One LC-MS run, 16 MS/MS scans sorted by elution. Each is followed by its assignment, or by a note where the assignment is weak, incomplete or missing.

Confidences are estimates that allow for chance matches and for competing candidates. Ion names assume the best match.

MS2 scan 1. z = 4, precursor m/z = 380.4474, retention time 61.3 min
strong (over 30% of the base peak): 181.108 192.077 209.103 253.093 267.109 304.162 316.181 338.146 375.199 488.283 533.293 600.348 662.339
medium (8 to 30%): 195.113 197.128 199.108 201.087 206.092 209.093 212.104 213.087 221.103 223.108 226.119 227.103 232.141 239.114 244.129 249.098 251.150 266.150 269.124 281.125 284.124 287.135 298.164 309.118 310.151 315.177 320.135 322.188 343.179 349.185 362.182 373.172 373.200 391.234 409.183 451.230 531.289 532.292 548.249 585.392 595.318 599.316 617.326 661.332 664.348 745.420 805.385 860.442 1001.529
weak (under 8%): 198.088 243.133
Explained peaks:
304.162 → y2+ +ER
375.199 → y3+ +A
488.283 → y4+ +L
617.326 → y5+ +E
745.420 → y6+ +K
860.442 → y7+ +D
209.103 → b2+ +AH
338.146 → b3+ +E
409.183 → b4+ +A
287.135 → y2-NH3+
599.316 → y5-H2O+
320.135 → b3-H2O+
181.108 → a2+
310.151 → a3+
322.188 → internal ALH
373.172 → internal DKE
451.230 → internal HEAL
Call: AHEALHDKELAER
Match probability: 99%
Formula: C64H103N21O22
Intensity explained: 38%
Bonds covered: 9 of 12
Protein's organism: Chlorobaculum tepidum

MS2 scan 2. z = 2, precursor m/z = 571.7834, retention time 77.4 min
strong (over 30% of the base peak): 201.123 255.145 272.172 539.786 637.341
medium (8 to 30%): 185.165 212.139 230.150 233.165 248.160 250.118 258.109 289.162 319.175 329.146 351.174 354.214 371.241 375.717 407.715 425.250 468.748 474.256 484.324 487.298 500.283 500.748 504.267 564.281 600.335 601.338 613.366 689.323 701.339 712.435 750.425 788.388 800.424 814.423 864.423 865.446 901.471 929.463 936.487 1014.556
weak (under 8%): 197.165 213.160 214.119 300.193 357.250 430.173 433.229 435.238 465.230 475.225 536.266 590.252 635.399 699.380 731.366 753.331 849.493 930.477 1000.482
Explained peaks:
435.238 → y3+ +LM[+15.9949]R
564.281 → y4+ +E
701.339 → y5+ +H
351.174 → y5++
814.423 → y6+ +L
407.715 → y6++
465.230 → y7++ +D
1000.482 → y8+ +A
500.748 → y8++
536.266 → y9++ +A
214.119 → b3+ +AAA
329.146 → b4+ +D
371.241 → y3-CH4SO+
500.283 → y4-CH4SO+
637.341 → y5-CH4SO+
319.175 → y5-CH4SO++
750.425 → y6-CH4SO+
375.717 → y6-CH4SO++
433.229 → y7-CH4SO++
936.487 → y8-CH4SO+
468.748 → y8-CH4SO++
504.267 → y9-CH4SO++
539.786 → parent-CH4SO++
Call: AAADLHELM[+15.9949]R
Match probability: 99%
Formula: C47H79N15O16S
Intensity explained: 36%
Bonds covered: 7 of 9
Protein's organism: Chlorobaculum tepidum

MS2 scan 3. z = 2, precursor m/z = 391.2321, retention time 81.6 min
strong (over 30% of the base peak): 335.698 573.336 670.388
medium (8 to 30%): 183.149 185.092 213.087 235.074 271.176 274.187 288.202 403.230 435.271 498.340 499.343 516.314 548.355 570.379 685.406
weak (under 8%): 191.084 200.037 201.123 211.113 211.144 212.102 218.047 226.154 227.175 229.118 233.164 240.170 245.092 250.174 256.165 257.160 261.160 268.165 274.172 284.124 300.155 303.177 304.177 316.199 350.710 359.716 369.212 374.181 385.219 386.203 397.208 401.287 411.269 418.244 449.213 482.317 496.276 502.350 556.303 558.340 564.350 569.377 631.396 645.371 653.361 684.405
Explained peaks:
288.202 → y2+ +IR
401.287 → y3+ +I
498.340 → y4+ +P
569.377 → y5+ +A
684.405 → y6+ +D
213.087 → b2+ +PD
284.124 → b3+ +A
271.176 → y2-NH3+
185.092 → a2+
Call: PDAPIIR
Match probability: 75%

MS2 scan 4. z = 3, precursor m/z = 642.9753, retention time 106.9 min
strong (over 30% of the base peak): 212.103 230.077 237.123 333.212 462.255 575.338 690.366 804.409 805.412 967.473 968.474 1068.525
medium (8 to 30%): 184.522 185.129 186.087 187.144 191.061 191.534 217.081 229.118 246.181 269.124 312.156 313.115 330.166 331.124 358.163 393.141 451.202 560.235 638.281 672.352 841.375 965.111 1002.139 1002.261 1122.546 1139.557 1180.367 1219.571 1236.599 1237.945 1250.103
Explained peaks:
246.181 → y2+ +VK
333.212 → y3+ +S
462.255 → y4+ +E
575.338 → y5+ +I
690.366 → y6+ +D
804.409 → y7+ +N
967.473 → y8+ +Y
1068.525 → y9+ +T
1139.557 → y10+ +A
560.235 → b6+
672.352 → y6-H2O+
212.103 → b3-H2O+
841.375 → b9-NH3+
186.087 → internal AN
217.081 → internal DT
229.118 → internal DI
230.077 → internal ND
312.156 → internal DTL-H2O
313.115 → internal NDT-H2O
330.166 → internal DTL
331.124 → internal NDT
358.163 → internal DIE
393.141 → internal YND
805.412 → y7+ isotope
968.474 → y8+ isotope
Call: GTANDTLNATYNDIESVK selected as M+1
Match probability: 99%
Formula: C80H128N22O33
Intensity explained: 75%
Bonds covered: 10 of 17
Protein's organism: Chlorobaculum tepidum

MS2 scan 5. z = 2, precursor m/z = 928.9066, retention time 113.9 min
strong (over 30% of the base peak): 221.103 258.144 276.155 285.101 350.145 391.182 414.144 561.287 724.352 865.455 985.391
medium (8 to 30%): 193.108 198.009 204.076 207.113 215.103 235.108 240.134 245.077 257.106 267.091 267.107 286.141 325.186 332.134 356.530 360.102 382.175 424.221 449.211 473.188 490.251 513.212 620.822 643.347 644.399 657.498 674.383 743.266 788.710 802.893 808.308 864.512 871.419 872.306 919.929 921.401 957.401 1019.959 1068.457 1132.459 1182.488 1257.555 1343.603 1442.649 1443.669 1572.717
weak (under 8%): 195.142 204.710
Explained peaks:
276.155 → y2+ +EK
391.182 → y3+ +D
490.251 → y4+ +V
561.287 → y5+ +A
724.352 → y6+ +Y
871.419 → y7+ +F
1343.603 → y11+
285.101 → b2+ +M[+15.9949]H
414.144 → b3+ +E
513.212 → b4+ +V
743.266 → b6+ +DD
872.306 → b7+ +E
985.391 → b8+ +L
1132.459 → b9+ +F
258.144 → y2-H2O+
221.103 → b2-CH4SO+
267.091 → b2-H2O+
350.145 → b3-CH4SO+
449.211 → b4-CH4SO+
808.308 → b7-CH4SO+
1068.457 → b9-CH4SO+
257.106 → a2+
957.401 → a8+
207.113 → internal YA-CO
215.103 → internal VD
235.108 → internal YA
245.077 → internal DE
267.107 → internal HE
286.141 → internal AVD
360.102 → internal DDE
382.175 → internal FYA
424.221 → internal LFY
473.188 → internal DDEL
Call: M[+15.9949]HEVDDELFYAVDEK selected as M+1
Match probability: 95%
Formula: C81H118N18O30S
Intensity explained: 72%
Bonds covered: 11 of 14
Protein's organism: Chlorobaculum tepidum

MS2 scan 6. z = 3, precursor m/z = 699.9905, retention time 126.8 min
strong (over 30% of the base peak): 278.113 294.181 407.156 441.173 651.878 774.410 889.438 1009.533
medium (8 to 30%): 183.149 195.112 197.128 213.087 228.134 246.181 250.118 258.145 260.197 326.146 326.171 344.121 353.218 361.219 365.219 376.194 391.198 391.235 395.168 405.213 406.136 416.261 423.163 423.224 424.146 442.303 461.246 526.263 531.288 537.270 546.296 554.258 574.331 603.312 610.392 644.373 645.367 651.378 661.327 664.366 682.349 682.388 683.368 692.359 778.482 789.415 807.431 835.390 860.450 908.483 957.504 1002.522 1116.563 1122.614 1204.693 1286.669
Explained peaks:
376.194 → y3+ +SNR
546.296 → y5+ +AV
661.327 → y6+ +D
774.410 → y7+ +L
835.390 → b6+
Call: KWQFNMPDEM[+15.9949]LDAVSNR selected as M+1
Match probability: 70%

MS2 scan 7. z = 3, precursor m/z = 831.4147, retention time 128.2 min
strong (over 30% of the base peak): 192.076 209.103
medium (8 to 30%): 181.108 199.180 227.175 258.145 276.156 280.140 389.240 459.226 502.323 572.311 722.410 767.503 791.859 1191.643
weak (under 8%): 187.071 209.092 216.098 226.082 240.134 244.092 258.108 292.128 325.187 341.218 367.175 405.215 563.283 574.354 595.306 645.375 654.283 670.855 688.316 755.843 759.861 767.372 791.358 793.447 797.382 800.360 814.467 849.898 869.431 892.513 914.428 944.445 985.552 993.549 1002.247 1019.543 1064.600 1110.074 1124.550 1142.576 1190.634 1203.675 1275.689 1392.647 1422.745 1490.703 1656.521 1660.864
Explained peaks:
276.156 → y2+ +EK
389.240 → y3+ +I
502.323 → y4+ +L
722.410 → y6+ +GY
793.447 → y7+ +A
892.513 → y8+ +V
1064.600 → y10+ +TA
209.103 → b2+ +AH
280.140 → b3+ +A
367.175 → b4+ +S
654.283 → b7+ +TEG
767.372 → b8+ +I
800.360 → b15++
849.898 → b16++ +V
258.145 → y2-H2O+
1275.689 → y12-CH4SO+
1660.864 → y15-CH4SO+
755.843 → b14-H2O++
791.358 → b15-H2O++
791.859 → b15-NH3++
181.108 → a2+
187.071 → internal EG
199.180 → internal LI-CO
227.175 → internal LI
292.128 → internal AGY
405.215 → internal AGYL
Call: AHASTEGITHFM[+15.9949]QTAVAGYLIEK selected as M+1
Match probability: 98%
Formula: C110H171N29O35S
Intensity explained: 57%
Bonds covered: 12 of 22
Protein's organism: Chlorobaculum tepidum

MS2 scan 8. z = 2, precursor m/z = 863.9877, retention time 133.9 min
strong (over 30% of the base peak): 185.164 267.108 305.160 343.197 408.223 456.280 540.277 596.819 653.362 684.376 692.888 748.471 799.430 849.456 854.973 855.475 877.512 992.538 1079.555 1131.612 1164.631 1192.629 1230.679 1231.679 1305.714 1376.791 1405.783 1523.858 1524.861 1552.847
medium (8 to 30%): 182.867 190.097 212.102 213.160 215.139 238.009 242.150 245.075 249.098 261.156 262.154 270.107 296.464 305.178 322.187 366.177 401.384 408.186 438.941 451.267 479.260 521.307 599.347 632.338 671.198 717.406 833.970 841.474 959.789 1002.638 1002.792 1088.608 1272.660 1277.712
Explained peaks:
322.187 → y2+ +FR
748.471 → y6+
877.512 → y7+ +E
992.538 → y8+ +D
692.888 → y11++ +HVR
213.160 → b2+ +VL
479.260 → b4+ +EH
849.456 → b7+ +VRD
1079.555 → b9+ +ET
540.277 → b9++
1192.629 → b10+ +I
596.819 → b10++
1305.714 → b11+ +I
653.362 → b11++
305.160 → y2-NH3+
1131.612 → y9-NH3+
1230.679 → y10-NH3+
684.376 → y11-NH3++
717.406 → b6-NH3+
185.164 → a2+
451.267 → a4+
1164.631 → a10+
1277.712 → a11+
854.973 → parent-NH3++
215.139 → internal TI
245.075 → internal DE
249.098 → internal EH-H2O
267.108 → internal EH
366.177 → internal EHV
855.475 → parent-NH3++ isotope
1231.679 → y10-NH3+ isotope
Call: VLEHVRDETIIVFR selected as M+1
Match probability: 99%
Formula: C78H128N22O22
Intensity explained: 60%
Bonds covered: 10 of 13
Protein's organism: Chlorobaculum tepidum

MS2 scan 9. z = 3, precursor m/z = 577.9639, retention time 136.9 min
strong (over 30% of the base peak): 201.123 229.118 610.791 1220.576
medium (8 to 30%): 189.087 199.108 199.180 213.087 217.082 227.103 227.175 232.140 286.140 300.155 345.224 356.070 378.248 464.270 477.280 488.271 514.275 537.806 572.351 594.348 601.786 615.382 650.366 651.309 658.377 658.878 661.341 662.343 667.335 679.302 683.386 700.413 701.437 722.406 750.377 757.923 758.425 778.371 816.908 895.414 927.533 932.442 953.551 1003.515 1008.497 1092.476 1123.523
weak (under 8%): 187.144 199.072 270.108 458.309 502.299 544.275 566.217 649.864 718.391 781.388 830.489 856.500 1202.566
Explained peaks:
544.275 → y5+
895.414 → y8+ +TID[+21.9819]
1008.497 → y9+ +L
1123.523 → y10+ +D
1220.576 → y11+ +P
610.791 → y11++
667.335 → y12++ +I
781.388 → y14++ +DI
816.908 → y15++ +A
286.140 → b3+ +VAD
1202.566 → y11-H2O+
601.786 → y11-H2O++
300.155 → internal ADI
Call: VADIIPDLTIDNGPEK plus a sodium ion in place of a proton (+21.982 Da), site not determined
Match probability: 90%
Protein's organism: Chlorobaculum tepidum

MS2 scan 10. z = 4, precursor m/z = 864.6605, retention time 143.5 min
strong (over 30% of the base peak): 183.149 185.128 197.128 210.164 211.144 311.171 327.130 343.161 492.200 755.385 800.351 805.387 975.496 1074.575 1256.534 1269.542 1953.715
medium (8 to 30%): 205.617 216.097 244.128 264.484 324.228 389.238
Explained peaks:
389.238 → y3+ +LEK
805.387 → y7+
975.496 → y9+ +GL
1074.575 → y10+ +V
311.171 → internal NPV
327.130 → internal DNP
Call: MEQNM[+15.9949]EIESFKDSLIDKDNPVGLTGEELEK selected as M+1
Match probability: 30%
Lower-ranked matches: M[+15.9949]EQNMEIESFKDSLIDKDNPVGLTGEELEK selected as M+1, probability 25%
The fragments leave the site open.

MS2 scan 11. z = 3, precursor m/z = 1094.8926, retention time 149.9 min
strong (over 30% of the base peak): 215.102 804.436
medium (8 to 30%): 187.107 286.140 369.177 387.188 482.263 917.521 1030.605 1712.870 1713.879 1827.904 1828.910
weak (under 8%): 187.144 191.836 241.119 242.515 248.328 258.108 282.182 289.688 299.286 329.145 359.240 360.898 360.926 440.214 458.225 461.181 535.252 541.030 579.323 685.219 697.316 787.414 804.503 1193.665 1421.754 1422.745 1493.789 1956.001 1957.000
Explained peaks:
359.240 → y3+ +AIR
579.323 → y5+ +GY
804.436 → y7+ +PQ
917.521 → y8+ +I
1030.605 → y9+ +L
1193.665 → y10+ +Y
1421.754 → y12+ +NN
1712.870 → y15+ +GYA
1827.904 → y16+ +N[+0.9840]
1956.001 → y17+ +K
215.102 → b2+ +DV
286.140 → b3+ +A
387.188 → b4+ +T
787.414 → y7-NH3+
369.177 → b4-H2O+
482.263 → b5-H2O+
187.107 → a2+
258.108 → internal AGE
1422.745 → y12+ isotope
1713.879 → y15+ isotope
1828.910 → y16+ isotope
1957.000 → y17+ isotope
Call: DVATLGDAGEVVTVKN[+0.9840]GYANNYLIPQGYAIR
Match probability: 60%
Lower-ranked matches: DVATLGDAGEVVTVKNGYAN[+0.9840]NYLIPQGYAIR, probability 15%; DVATLGDAGEVVTVKNGYANN[+0.9840]YLIPQGYAIR, probability 10%
The fragments leave the site open.
Protein's organism: Chlorobaculum tepidum

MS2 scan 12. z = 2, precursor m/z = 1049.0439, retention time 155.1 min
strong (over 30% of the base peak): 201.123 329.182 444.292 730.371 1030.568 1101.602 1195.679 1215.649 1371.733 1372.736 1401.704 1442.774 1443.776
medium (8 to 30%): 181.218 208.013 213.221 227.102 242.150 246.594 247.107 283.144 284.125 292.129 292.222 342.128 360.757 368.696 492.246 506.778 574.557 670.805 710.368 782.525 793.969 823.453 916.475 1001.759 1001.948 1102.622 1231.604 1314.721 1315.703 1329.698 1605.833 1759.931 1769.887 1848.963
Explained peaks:
444.292 → y4+
1030.568 → y9+
1101.602 → y10+ +A
1215.649 → y11+ +N
1314.721 → y12+ +V
1371.733 → y13+ +G
1442.774 → y14+ +A
1605.833 → y15+ +Y
201.123 → b2+ +SI
329.182 → b3+ +Q
492.246 → b4+ +Y
242.150 → internal IQ
292.129 → internal QY
1372.736 → y13+ isotope
1443.776 → y14+ isotope
Call: SIQYYAGVNAPINFN[+0.9840]GLVR
Match probability: 95%
Formula: C96H145N25O28
Intensity explained: 61%
Bonds covered: 10 of 18
Protein's organism: Chlorobaculum tepidum

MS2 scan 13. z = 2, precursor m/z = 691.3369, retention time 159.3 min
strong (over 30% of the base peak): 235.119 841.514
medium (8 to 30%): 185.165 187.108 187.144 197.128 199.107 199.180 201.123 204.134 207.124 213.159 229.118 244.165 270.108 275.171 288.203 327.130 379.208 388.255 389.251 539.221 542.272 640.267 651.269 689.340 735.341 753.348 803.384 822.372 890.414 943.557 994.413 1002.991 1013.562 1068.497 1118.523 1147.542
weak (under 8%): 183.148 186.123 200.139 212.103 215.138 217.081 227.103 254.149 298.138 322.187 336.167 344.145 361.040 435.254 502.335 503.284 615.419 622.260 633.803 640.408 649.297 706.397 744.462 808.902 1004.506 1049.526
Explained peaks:
204.134 → y2+ +GK
275.171 → y3+ +A
388.255 → y4+ +L
503.284 → y5+ +D
1147.542 → y11+
235.119 → b2+ +PH
336.167 → b3+ +T
651.269 → b6+ +DAE
994.413 → b9+ +IDD
186.123 → y2-H2O+
187.108 → y2-NH3+
633.803 → y12-H2O++
207.124 → a2+
344.145 → internal IDD
Call: PHTDAEIDDLAGK
Match probability: 90%
Formula: C58H92N16O23
Intensity explained: 28%
Bonds covered: 7 of 12
Protein's organism: Chlorobaculum tepidum

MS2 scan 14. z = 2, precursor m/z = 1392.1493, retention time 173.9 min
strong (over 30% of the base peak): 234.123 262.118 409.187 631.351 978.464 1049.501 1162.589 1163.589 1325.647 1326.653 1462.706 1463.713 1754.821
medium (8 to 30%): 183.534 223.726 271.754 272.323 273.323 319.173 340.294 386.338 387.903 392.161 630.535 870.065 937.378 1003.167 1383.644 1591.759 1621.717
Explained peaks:
319.173 → y3+ +SGR
631.351 → y7+
978.464 → y10+ +SME
1049.501 → y11+ +A
1162.589 → y12+ +L
1325.647 → y13+ +Y
1462.706 → y14+ +H
1591.759 → y15+ +Q[+0.9840]
1754.821 → y16+ +Y
262.118 → b2+ +NF
409.187 → b3+ +F
392.161 → b3-NH3+
234.123 → a2+
1383.644 → parent-NH3++
1326.653 → y13+ isotope
1463.713 → y14+ isotope
Call: NFFLAGDYTYQ[+0.9840]HYLASMEGAALSGR
Match probability: 55%
Lower-ranked matches: NFFLAGDYTYQHYLASMEGAALSGR selected as M+1, probability 35%
The extra dalton could be deamidation or an isotope peak.
Protein's organism: Chlorobaculum tepidum

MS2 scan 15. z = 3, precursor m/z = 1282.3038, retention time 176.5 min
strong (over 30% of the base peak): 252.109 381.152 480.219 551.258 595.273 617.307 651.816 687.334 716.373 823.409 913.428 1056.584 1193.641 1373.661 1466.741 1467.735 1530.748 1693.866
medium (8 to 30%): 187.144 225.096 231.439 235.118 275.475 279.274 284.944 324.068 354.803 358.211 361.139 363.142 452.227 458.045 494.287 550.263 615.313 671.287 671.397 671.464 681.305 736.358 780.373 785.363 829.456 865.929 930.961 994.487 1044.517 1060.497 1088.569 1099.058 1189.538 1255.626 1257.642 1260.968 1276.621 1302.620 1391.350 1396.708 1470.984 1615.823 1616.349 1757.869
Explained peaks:
550.263 → y4+
681.305 → y5+ +M
780.373 → y6+ +V
1257.642 → y10+
1530.748 → y13+ +ASD
1757.869 → y15+ +NL
252.109 → b2+ +HN
381.152 → b3+ +E
480.219 → b4+ +V
551.258 → b5+ +A
785.363 → b7+ +PH
913.428 → b8+ +Q
1060.497 → b9+ +F
1189.538 → b10+ +E
595.273 → b10++
1302.620 → b11+ +I
651.816 → b11++
1373.661 → b12+ +A
687.334 → b12++
865.929 → b15++ +PIF
994.487 → b17++ +EQ
617.307 → y5-CH4SO+
716.373 → y6-CH4SO+
829.456 → y7-CH4SO+
1056.584 → y9-CH4SO+
1193.641 → y10-CH4SO+
1466.741 → y13-CH4SO+
1693.866 → y15-CH4SO+
363.142 → b3-H2O+
452.227 → a4+
235.118 → internal PH
358.211 → internal PIF
615.313 → internal PIFEQ
1467.735 → y13-CH4SO+ isotope
Call: HNEVAPHQFEIAPIFEQVNLASDHNLLVMEVM[+15.9949]R selected as M+1
Match probability: 90%
Lower-ranked matches: HNEVAPHQFEIAPIFEQVNLASDHNLLVM[+15.9949]EVMR selected as M+1, probability 5%
The fragments leave the site open.
Formula: C170H263N47O51S2
Intensity explained: 67%
Bonds covered: 18 of 32
Protein's organism: Chlorobaculum tepidum

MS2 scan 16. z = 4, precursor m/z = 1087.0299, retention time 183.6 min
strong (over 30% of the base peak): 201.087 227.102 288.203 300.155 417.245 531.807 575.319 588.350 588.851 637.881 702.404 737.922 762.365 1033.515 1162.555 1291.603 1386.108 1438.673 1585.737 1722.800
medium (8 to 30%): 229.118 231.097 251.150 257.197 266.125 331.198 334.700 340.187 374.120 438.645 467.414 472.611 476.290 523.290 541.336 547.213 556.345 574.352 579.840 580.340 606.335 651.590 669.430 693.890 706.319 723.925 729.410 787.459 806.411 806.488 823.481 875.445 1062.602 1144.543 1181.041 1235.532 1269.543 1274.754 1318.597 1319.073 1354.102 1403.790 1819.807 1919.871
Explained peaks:
288.203 → y2+ +LR
417.245 → y3+ +E
762.365 → y6+ +TED
875.445 → y7+ +L
1033.515 → y9+ +GT
1162.555 → y10+ +E
1291.603 → y11+ +E
1438.673 → y12+ +F
1585.737 → y13+ +F
1722.800 → y14+ +H
1235.532 → y20++
1386.108 → y23++ +AET
257.197 → b2+ +KK
556.345 → b5+ +AEV
669.430 → b6+ +L
806.488 → b7+ +H
1062.602 → b9+ +QQ
531.807 → b9++
588.350 → b10++ +L
1274.754 → b11+ +V
637.881 → b11++
1403.790 → b12+ +E
702.404 → b12++
737.922 → b13++ +A
787.459 → b14++ +V
1144.543 → y10-H2O+
1819.807 → y15-NH3+
1919.871 → y16-CH4SO+
1354.102 → y23-CH4SO++
523.290 → b9-NH3++
579.840 → b10-NH3++
693.890 → b12-NH3++
729.410 → b13-NH3++
201.087 → internal AE
229.118 → internal EV
231.097 → internal ET
251.150 → internal LH
266.125 → internal HQ
300.155 → internal AEV
374.120 → internal DEE
580.340 → b10-NH3++ isotope
588.851 → b10++ isotope
Call: KKAEVLHQQLVEAVAETDEELM[+15.9949]NHFFEEGTLTEDELR selected as M+1
Match probability: 98%
Formula: C188H295N49O67S
Intensity explained: 77%
Bonds covered: 21 of 36
Protein's organism: Chlorobaculum tepidum

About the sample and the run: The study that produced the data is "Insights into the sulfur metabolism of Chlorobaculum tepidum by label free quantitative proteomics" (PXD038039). Sample source (organism): Chlorobaculum tepidum TLS. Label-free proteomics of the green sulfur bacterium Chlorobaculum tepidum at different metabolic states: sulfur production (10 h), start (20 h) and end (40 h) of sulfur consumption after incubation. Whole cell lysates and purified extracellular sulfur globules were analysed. Conditions of this sample: material: whole cell lysate; time: 20 hours post incubation. Peptides were generated by digestion with trypsin. Fragmentation was done with HCD.